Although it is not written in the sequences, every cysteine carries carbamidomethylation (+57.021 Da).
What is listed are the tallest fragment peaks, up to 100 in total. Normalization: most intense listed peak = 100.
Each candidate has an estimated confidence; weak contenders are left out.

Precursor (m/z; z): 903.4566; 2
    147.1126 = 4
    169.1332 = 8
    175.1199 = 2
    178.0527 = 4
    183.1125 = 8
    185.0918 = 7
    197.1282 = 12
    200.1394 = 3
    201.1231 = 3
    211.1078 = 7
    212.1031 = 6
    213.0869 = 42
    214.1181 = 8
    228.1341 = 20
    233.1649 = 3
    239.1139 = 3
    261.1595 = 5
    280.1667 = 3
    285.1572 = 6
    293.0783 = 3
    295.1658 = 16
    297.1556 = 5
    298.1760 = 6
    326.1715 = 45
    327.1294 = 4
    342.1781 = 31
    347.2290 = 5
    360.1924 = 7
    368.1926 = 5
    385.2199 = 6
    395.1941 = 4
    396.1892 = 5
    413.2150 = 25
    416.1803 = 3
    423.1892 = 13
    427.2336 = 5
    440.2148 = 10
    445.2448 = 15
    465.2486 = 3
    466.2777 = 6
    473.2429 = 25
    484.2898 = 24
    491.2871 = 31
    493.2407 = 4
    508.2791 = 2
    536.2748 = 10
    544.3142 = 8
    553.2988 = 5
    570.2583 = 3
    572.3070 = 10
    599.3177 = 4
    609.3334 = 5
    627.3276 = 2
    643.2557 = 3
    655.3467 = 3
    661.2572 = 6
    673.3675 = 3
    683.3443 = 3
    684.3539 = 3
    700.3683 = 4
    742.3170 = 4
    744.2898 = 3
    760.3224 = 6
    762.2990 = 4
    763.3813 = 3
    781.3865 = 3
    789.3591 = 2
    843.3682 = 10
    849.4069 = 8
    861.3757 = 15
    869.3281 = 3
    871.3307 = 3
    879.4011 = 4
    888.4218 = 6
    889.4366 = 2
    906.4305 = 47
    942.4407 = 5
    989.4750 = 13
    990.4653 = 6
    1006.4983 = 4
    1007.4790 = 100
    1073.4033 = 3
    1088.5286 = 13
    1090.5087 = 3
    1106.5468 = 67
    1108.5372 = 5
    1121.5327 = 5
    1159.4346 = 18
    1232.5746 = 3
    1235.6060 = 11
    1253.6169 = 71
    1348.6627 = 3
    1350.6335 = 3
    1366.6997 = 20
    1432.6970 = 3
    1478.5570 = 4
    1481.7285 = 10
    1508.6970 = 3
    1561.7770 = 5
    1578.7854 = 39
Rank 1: LNPDLFVTGSYDHTVK
Conf.: very strong
Other candidates: none in contention
Theoretical neutral mass: 1804.8996 Da
Protein: U3 small nucleolar RNA-associated protein 15 homolog (Utp15, Q8C7V3)
Neutral mass: 1804.899 Da
Peaks accounted for: {"y1": 147.11, "y3": 347.23, "y4": 484.29, "y5": 599.32, "y7": 849.41, "y8": 906.43, "y9": 1007.48, "y10": 1106.55, "y11": 1253.62, "y12": 1366.70, "y13": 1481.73, "y14": 1578.79, "b2": 228.13, "b4": 440.21, "b5": 553.30, "b6": 700.37, "y4-H2O": 466.28, "y8-H2O": 888.42, "y9-H2O": 989.48, "y10-H2O": 1088.53, "y11-H2O": 1235.61, "y14-NH3++": 781.39, "b2-NH3": 211.11, "b4-NH3": 423.19, "b5-NH3": 536.27, "b6-NH3": 683.34, "a2": 200.14, "VT-H2O internal": 183.11, "PD-CO internal": 185.09, "VT internal": 201.12, "NP internal": 212.10, "PD internal": 213.09, "LF-CO internal": 233.16, "HT internal": 239.11, "LF internal": 261.16, "PDL internal": 326.17, "NPD internal": 327.13, "PDLF internal": 473.24, "PDLFV internal": 572.31}

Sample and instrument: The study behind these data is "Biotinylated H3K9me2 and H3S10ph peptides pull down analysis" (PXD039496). Species: Mus musculus. The sample: strain: EGFP-SSC cell line; material: spermatogonial stem cell lysate; time: 48 h differentiation co-culture; extract: biotin-streptavidin peptide pull-down, on-bead digest. Protein cleavage by trypsin. The mass spectrometer was Orbitrap Fusion Lumos. Charge deconvolution was applied to those fragments whose charge was readable.